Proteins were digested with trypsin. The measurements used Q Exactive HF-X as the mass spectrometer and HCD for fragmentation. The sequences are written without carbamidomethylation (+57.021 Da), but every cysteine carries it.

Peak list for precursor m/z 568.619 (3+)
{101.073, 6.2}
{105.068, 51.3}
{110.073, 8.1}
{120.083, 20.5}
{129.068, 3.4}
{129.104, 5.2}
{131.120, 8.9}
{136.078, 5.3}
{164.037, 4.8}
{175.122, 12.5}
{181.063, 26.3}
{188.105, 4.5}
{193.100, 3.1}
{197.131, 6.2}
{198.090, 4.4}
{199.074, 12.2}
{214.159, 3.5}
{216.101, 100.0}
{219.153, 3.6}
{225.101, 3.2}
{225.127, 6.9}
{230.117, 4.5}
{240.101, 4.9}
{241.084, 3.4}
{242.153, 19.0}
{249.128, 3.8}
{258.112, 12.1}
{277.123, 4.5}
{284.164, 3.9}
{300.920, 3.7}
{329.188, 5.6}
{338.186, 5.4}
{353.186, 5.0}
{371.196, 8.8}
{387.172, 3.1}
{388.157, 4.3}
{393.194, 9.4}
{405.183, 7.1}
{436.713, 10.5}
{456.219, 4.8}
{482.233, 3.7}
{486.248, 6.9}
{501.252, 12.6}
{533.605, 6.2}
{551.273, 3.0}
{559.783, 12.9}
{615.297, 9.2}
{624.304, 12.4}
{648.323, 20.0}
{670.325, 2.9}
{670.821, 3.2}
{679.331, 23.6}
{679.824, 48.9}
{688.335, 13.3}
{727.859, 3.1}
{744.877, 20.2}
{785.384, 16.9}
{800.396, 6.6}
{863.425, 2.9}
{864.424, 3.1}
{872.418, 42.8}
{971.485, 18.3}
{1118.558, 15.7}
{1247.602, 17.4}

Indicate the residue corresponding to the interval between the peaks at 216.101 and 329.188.
The match is leucine or isoleucine (L/I): gap 113.087, residue mass 113.084.

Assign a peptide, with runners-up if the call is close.
SQIQEFVSHFYYR - very high, 99%

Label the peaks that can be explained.
175.122,y1+ +R
338.186,y2+ +Y
501.252,y3+ +Y
648.323,y4+ +F
785.384,y5+ +H
393.194,y5++
872.418,y6+ +S
436.713,y6++
971.485,y7+ +V
486.248,y7++
1118.558,y8+ +F
559.783,y8++
1247.602,y9+ +E
624.304,y9++
688.335,y10++ +Q
744.877,y11++ +I
216.101,b2+ +SQ
329.188,b3+ +I
551.273,y8-NH3++
615.297,y9-H2O++
679.331,y10-H2O++
679.824,y10-NH3++
800.396,y12-NH3++
198.090,b2-H2O+
199.074,b2-NH3+
188.105,a2+
214.159,internal QI-CO
225.101,internal SH
230.117,internal QE-CO
240.101,internal QE-H2O
242.153,internal QI
249.128,internal EF-CO
258.112,internal QE
277.123,internal EF
353.186,internal IQE-H2O
371.196,internal IQE
387.172,internal QEF-H2O
405.183,internal QEF
101.073,imm(Q)
110.073,imm(H)
120.083,imm(F)
136.078,imm(Y)